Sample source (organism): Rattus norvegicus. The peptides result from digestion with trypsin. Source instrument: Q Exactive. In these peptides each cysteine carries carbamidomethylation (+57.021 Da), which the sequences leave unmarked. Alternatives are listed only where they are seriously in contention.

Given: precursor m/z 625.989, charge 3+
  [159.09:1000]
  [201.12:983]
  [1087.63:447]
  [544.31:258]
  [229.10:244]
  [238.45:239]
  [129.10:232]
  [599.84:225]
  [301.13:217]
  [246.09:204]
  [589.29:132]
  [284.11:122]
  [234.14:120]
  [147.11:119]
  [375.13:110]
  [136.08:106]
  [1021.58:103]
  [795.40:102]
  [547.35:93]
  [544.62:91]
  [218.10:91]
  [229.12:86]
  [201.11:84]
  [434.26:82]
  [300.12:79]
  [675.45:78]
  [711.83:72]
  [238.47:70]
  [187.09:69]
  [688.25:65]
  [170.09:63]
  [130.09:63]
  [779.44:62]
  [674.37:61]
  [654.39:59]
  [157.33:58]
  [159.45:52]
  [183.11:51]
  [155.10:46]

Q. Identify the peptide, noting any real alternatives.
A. DIWNMEPSDLKISLSK
Reliability: almost certain

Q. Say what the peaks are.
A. 129.10 [y1-H2O], 130.09 [y1-NH3], 147.11 [y1], 159.09 [Imm-W], 201.12 [a2], 218.10 [internal-NM-CO], 229.12 [b2], 234.14 [y2], 246.09 [internal-NM], 300.12 [internal-PSD], 301.13 [internal-WN], 375.13 [internal-NME], 434.26 [y4], 544.31 [y10²⁺], 547.35 [y5], 599.84 [y11-H2O²⁺], 654.39 [internal-PSDLKI], 674.37 [y12²⁺], 675.45 [y6], 1087.63 [y10]